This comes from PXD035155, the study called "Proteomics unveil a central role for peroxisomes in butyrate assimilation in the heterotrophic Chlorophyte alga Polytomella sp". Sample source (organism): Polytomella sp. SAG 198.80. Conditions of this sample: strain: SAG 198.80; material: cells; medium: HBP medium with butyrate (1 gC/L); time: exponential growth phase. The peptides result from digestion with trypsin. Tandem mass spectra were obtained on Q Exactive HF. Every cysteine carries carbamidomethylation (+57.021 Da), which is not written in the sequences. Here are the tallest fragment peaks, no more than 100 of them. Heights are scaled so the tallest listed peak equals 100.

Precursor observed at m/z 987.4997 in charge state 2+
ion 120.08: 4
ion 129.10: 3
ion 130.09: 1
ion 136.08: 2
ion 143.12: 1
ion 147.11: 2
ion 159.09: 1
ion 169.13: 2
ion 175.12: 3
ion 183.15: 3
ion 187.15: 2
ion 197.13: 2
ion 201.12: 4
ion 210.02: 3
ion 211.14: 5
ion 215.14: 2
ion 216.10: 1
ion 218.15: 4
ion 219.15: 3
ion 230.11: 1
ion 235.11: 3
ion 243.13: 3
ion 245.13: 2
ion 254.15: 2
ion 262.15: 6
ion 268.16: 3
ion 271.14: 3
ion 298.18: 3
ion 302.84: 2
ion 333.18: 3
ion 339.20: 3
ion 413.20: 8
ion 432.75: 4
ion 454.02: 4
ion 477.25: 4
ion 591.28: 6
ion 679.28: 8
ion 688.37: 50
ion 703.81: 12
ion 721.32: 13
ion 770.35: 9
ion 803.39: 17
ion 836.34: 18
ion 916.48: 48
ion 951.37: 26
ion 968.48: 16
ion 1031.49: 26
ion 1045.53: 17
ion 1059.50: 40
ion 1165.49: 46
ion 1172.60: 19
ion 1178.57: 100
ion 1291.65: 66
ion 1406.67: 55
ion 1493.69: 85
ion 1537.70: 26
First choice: VGNPLSDIFDLN[Deamidated]GGAGALSR
Certainty: confident, 99%
Runners-up: none
Modifications: deamidation on N12 | Chemical formula: C85H136N24O30 | Precursor mass error: -0.3 ppm | Explained intensity: 61% | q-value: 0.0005 | Order not fixed by the main ion series: V1-N3, P4-L5, G13-L18
Ions assigned: 1178.57 -> y12, 1493.69 -> y15, 1291.65 -> y13, 1406.67 -> y14, 688.37 -> y8, 916.48 -> y10, 1031.49 -> y11, 803.39 -> y9, 413.20 -> internal-PLSD, 262.15 -> y2, 211.14 -> internal-PL, 120.08 -> F immonium, 201.12 -> internal-LS, 183.15 -> internal-PL-CO, 298.18 -> internal-PLS, 271.14 -> b3, 175.12 -> y1, 129.10 -> a2, 245.13 -> y2-NH3